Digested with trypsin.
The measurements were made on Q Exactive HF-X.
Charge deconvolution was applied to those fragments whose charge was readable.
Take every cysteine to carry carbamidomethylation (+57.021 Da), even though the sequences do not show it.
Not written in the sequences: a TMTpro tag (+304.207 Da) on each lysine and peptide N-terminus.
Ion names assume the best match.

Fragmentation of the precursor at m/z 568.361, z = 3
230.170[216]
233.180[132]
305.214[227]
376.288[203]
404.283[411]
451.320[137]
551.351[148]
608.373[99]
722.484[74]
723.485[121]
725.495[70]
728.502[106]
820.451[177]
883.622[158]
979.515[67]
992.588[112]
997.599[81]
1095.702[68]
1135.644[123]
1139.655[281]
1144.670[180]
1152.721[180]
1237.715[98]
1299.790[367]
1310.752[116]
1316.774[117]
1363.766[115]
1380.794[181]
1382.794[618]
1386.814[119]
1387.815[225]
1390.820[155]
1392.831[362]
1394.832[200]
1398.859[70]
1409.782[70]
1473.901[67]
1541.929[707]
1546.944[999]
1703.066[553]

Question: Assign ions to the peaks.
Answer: y1 at 451.320 | y2 at 883.622 | y4 at 1095.702 | y5 at 1152.721 | y6 at 1299.790 | b1 at 404.283 | b2 at 551.351 | b3 at 608.373 | b5 at 820.451 | a1 at 376.288 | p at 1703.066 | tag ion at 305.214

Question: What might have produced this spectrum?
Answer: VFGPDKK (high, 98%)

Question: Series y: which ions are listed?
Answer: y1, y2, y4, y5 and y6.

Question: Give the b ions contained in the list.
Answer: b1, b2, b3 and b5.